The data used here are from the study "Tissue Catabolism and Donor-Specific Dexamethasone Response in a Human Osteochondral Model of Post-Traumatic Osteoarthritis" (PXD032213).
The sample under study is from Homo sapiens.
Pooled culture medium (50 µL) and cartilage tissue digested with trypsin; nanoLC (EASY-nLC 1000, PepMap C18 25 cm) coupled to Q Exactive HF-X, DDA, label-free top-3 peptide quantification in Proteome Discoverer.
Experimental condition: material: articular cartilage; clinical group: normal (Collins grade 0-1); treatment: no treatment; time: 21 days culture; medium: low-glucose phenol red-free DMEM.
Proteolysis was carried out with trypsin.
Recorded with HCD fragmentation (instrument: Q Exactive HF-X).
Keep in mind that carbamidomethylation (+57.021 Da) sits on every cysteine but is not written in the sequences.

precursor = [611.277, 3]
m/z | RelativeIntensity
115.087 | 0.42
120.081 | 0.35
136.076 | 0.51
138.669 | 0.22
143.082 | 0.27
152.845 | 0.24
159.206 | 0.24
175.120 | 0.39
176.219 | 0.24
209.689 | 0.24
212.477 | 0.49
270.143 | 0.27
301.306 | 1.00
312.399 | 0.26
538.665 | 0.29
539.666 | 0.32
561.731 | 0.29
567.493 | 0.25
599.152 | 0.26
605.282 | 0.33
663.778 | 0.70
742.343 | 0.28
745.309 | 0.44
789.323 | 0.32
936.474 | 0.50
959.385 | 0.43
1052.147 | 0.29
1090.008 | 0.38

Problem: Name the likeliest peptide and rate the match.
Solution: AALSYGFYGCHCGVGGR [very strong]

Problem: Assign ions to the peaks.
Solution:
| m/z | ion |
|---|---|
| 115.087 | a2 |
| 120.081 | imm. F |
| 136.076 | imm. Y |
| 143.082 | b2 |
| 175.120 | y1 |
| 561.731 | y10^2+ |
| 605.282 | y6 |
| 663.778 | y12^2+ |
| 742.343 | y7 |
| 745.309 | y13^2+ |
| 959.385 | y9 |

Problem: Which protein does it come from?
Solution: Phospholipase A2, membrane associated (PLA2G2A, P14555), residues 37 to 53.

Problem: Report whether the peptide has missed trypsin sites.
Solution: It has none.

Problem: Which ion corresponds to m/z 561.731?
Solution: m/z 561.731 = y10^2+; the last 10 residues (YGCHCGVGGR), charge 2+.